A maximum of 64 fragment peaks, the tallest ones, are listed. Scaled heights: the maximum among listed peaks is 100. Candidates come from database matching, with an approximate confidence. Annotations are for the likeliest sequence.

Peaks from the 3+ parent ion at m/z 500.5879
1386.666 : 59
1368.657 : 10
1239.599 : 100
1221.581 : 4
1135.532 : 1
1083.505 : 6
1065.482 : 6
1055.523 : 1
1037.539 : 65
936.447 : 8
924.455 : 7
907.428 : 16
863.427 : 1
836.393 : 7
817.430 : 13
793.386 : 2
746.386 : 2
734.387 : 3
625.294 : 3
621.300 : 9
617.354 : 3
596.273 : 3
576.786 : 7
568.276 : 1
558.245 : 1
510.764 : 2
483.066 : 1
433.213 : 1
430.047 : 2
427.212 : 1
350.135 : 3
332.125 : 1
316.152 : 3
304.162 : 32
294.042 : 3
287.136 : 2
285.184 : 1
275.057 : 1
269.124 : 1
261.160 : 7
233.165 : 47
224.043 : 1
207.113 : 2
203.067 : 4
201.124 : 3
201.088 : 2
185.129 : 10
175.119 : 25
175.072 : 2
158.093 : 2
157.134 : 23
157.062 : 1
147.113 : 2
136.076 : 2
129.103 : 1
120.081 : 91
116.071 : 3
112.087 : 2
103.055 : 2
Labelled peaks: 175.119 y1, 304.162 y2, 596.273 y4, 427.212 y6 2+, 924.455 y7, 1037.539 y8, 576.786 y9 2+, 1239.599 y10, 1386.666 y11, 261.160 b2, 158.093 y1-NH3, 287.136 y2-NH3, 836.393 y6-NH3, 907.428 y7-NH3, 510.764 y8-NH3 2+, 1135.532 y9-NH3, 568.276 y9-NH3 2+, 1221.581 y10-H2O, 1368.657 y11-H2O, 233.165 a2, 157.134 int. IA-CO, 175.072 int. SD-CO, 185.129 int. IA, 203.067 int. SD, 316.152 int. SDI, 332.125 int. FSD-H2O, 350.135 int. FSD, 112.087 Imm-R-NH3, 120.081 Imm-F, 136.076 Imm-Y
Leading candidate: LFSDIATRYEER
ID confidence: 99%
Modified residues: none
Monoisotopic mass: 1498.7416 Da
Error: +0.2 ppm
Intensity explained: 86%
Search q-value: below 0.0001
Residues the ladder does not order: T7-R8, Y9-E10

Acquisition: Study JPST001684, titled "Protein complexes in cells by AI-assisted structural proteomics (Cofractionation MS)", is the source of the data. Sample: Bacillus subtilis subsp. subtilis str. 168. Conditions of this sample: strain: 168. Protein digestion was performed with trypsin. Data acquired on Q Exactive.